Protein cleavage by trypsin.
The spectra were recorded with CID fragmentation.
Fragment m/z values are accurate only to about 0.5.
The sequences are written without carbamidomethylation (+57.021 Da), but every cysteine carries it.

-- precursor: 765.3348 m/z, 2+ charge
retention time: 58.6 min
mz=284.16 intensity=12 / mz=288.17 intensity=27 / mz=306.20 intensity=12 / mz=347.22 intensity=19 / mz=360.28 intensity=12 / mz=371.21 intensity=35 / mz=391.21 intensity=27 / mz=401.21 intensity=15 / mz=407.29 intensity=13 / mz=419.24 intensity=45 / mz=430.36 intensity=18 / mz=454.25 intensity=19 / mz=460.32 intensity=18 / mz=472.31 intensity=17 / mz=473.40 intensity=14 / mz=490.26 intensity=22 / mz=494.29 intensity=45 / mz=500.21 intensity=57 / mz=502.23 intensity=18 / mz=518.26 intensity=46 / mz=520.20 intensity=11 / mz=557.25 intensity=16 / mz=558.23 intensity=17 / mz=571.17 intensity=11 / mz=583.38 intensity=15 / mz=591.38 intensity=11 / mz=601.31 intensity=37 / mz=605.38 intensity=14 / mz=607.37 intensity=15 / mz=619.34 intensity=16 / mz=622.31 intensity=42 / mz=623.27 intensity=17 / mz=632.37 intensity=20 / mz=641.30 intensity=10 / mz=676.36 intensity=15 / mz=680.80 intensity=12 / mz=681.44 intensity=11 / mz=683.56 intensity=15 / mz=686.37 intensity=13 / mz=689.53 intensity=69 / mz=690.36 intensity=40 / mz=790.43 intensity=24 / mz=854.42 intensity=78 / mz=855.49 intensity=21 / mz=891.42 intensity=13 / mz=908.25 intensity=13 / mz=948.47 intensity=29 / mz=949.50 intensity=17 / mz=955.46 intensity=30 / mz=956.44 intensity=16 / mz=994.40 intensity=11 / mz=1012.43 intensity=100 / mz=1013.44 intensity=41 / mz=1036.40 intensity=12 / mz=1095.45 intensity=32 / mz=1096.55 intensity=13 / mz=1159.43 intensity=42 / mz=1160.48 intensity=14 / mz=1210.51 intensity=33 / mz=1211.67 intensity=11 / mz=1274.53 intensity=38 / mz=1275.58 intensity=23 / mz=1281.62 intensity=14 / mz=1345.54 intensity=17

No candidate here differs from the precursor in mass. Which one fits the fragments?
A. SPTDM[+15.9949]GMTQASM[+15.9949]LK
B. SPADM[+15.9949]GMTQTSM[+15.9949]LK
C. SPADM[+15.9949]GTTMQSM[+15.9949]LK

Answer: C

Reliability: confident, 99%
Marked peaks:
407.29	y3
494.29	y4
622.31	y5
854.42	y7
955.46	y8
1012.43	y9
1159.43	y10
1274.53	y11
1345.54	y12
371.21	b4
518.26	b5
676.36	b7
908.25	b9
1036.40	b10
500.21	b5-H2O
557.25	b6-H2O
490.26	a5
623.27	y5 isotope
855.49	y7 isotope
956.44	y8 isotope
1013.44	y9 isotope
1160.48	y10 isotope
1275.58	y11 isotope